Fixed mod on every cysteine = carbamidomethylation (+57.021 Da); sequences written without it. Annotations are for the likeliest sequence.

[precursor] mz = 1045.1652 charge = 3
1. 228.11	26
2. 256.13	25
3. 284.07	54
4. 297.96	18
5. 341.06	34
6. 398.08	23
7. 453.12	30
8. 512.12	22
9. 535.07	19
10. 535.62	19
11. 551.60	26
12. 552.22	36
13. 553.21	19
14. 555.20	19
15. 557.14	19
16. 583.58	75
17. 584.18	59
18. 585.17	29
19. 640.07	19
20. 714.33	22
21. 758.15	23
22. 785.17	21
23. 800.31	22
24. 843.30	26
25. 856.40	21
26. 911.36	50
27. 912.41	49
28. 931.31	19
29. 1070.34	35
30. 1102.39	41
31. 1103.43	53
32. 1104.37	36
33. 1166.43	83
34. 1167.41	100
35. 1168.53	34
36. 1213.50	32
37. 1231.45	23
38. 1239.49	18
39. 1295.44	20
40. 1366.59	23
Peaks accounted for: 714.33 y6; 843.30 y7 +E; 535.07 y9 2+ +PE; 1166.43 y10 +P; 1295.44 y11 +E; 228.11 b2 +NL; 341.06 b3 +L; 398.08 b4 +G; 512.12 b5-NH3
Sequence: NLLGMAIEAGELEDPWVEPPEEVYGM[Oxidation]TK
Chance of being right: 90%
Next best: none in contention
Modified residues: oxidation on M26; Error: +2.1 ppm; Bond coverage: 8 of 27; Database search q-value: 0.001; Source protein: Argininosuccinate synthase (argG, Q117P0); Protein positions: 181-208; Taxon: Trichodesmium erythraeum; Order taken from the database: N1-L2, M5-V17, P20-E21, V23-K28

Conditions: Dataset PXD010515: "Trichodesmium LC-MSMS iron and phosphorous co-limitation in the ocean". Sample organism: Trichodesmium erythraeum IMS101. Recorded for this sample: strain: IMS101. The digesting enzyme was trypsin. Source instrument: Orbitrap Fusion. Fragment m/z values are accurate only to about 0.5.